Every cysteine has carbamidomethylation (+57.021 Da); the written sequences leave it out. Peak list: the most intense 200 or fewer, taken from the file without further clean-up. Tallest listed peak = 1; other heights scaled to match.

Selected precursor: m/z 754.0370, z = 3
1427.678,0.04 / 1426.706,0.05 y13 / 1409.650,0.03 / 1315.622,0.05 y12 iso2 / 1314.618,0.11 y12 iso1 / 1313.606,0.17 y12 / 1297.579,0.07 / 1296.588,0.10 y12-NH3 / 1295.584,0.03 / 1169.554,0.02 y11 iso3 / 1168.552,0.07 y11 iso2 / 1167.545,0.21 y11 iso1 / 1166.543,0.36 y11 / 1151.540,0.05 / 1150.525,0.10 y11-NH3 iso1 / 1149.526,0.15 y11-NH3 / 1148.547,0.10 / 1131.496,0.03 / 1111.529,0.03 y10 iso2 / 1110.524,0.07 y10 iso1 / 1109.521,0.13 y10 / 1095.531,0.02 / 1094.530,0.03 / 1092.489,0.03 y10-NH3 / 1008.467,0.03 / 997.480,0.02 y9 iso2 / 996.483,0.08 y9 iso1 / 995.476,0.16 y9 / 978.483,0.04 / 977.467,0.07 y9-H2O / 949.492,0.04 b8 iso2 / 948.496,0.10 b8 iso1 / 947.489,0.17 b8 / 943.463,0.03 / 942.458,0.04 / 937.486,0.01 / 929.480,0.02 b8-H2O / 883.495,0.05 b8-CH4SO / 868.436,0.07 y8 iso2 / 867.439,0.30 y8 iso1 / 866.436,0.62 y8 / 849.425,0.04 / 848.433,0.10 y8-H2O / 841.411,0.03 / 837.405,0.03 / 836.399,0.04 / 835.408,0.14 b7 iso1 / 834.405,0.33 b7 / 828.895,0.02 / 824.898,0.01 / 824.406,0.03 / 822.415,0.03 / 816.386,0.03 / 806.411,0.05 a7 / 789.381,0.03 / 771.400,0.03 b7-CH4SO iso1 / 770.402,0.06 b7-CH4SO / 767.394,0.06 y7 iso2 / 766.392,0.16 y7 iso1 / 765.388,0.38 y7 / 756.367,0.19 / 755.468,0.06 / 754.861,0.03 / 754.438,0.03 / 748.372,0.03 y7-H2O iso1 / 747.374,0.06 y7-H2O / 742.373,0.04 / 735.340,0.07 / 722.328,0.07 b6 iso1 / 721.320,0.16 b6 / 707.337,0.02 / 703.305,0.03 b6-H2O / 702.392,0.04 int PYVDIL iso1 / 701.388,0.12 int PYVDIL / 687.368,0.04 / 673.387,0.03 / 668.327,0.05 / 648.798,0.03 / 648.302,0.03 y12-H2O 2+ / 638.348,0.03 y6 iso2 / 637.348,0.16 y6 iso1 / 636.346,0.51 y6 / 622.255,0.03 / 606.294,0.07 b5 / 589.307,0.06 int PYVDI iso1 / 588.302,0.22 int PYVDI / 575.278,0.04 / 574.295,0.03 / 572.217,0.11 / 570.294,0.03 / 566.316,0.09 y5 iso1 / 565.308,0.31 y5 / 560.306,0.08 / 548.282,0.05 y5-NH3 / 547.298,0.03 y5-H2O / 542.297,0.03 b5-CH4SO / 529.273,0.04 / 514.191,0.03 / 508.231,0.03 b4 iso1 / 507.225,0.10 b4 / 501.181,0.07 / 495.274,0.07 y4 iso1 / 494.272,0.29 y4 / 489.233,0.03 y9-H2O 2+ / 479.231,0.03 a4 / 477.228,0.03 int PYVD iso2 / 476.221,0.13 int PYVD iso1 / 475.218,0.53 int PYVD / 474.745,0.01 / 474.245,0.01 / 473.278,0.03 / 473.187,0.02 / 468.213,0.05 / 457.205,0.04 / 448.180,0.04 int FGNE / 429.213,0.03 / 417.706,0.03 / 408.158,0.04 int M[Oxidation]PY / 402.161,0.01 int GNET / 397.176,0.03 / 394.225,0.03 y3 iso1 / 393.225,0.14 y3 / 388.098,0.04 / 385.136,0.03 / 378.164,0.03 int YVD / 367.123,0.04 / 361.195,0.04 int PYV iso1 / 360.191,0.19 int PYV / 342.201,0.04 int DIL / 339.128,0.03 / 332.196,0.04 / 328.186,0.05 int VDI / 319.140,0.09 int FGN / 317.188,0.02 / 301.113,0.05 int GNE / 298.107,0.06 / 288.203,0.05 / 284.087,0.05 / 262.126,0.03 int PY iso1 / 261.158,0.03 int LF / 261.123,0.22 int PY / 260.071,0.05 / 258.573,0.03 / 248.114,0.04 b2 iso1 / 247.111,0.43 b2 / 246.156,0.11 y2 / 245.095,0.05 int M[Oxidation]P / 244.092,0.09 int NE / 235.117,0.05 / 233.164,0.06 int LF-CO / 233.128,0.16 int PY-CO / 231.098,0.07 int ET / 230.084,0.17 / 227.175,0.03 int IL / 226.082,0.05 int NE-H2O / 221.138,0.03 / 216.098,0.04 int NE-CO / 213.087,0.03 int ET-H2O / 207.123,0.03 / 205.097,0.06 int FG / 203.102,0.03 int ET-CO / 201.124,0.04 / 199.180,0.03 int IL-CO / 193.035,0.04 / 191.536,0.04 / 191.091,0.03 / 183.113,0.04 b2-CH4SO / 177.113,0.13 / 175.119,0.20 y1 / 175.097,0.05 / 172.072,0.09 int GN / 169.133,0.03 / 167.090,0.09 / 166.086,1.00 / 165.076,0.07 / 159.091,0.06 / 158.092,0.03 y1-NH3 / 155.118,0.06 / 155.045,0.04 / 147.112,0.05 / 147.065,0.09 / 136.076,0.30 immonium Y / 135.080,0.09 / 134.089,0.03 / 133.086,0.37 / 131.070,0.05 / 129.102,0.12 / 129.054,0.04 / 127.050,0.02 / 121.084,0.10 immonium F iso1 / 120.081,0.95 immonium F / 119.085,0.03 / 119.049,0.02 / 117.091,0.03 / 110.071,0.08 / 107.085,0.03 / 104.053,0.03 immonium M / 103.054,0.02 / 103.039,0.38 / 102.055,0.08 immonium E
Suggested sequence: VM[Oxidation]PYVDILFGNETEAATFAR
Assignment confidence: 0.99
PTMs: oxidation on M2
Chemical formula: C102H154N24O32S
Theoretical neutral mass: 2259.0882 Da
Precursor mass error: +0.4 ppm
Protein match: Adenosine kinase (ADK, P55263)
Neutral mass: 2259.089 Da

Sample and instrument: Material from Homo sapiens was analysed. Proteins were digested with trypsin. Peptide fragmentation: HCD.